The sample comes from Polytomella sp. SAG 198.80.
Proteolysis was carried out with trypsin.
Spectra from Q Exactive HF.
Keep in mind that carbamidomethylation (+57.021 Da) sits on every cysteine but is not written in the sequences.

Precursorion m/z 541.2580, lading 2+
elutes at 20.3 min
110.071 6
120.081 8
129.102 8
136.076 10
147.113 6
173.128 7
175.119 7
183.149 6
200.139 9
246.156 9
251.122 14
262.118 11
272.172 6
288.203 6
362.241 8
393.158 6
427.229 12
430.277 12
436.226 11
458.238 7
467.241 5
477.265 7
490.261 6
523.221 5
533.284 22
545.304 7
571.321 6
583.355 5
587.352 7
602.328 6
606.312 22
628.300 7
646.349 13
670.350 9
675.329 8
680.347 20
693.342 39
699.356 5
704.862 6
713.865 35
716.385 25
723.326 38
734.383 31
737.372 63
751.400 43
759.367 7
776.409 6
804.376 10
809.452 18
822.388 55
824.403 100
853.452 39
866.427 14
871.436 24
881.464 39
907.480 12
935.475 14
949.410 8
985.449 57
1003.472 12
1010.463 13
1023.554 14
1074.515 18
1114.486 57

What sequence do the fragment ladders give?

The precursor is at m/z 541.2580, its charge is 2+, and its neutral mass is 1080.501 Da.

y ions in order from the C-terminus, measured from water plus a proton (19.018):
y1 175.119: +156.101 = R
y2 272.172: +97.053 = P
y4 533.284: +261.112 = a gap (could be F + N, in either order)
y5 680.347: +147.063 = F
y6 737.372: +57.025 = G
y7 824.403: +87.031 = S
y? 1010.463: +186.060 = a gap (could be W, or A + D, or E + G, in either order)
What is left from the last y ion to MH+: 71.05 = A

That gives A[186.060]SGF[261.112]PR; these steps do not settle the rest.

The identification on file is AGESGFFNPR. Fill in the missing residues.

186.060: GE, 186.064 by calculation
261.112: FN, 261.111 by calculation
Its calculated mass is 1080.499 Da, and the precursor gives 1080.501.

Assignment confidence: 0.99
Peaks accounted for: 120.081 [imm F], 175.119 [y1], 272.172 [y2], 533.284 [y4], 680.347 [y5], 737.372 [y6], 824.403 [y7], 1010.463 [y9]